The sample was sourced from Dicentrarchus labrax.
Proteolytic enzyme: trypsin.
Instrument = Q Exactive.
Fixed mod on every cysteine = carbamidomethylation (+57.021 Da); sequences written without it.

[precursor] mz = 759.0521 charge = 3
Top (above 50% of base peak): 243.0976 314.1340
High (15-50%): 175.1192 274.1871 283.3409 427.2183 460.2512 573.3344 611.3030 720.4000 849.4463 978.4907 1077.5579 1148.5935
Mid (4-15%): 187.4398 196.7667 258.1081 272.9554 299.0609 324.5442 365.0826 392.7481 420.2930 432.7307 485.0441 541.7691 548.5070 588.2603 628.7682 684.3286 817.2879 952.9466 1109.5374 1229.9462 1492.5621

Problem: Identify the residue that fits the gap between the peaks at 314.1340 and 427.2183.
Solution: With a residue mass of 113.0841, leucine or isoleucine (L/I) matches the gap of 113.0843.

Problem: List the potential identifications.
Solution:
1. (ac)-AEALTTQEQLAVEEFLGEVR - high

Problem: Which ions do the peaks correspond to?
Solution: 243.0976: b2; 314.1340: b3; 978.4907: y8; 720.4000: y6; 1148.5935: y10; 460.2512: y4; 1077.5579: y9; 849.4463: y7; 573.3344: y5; 175.1192: y1; 274.1871: y2; 427.2183: b4; 611.3030: b6-H2O; 1109.5374: b10-H2O; 258.1081: int(QE)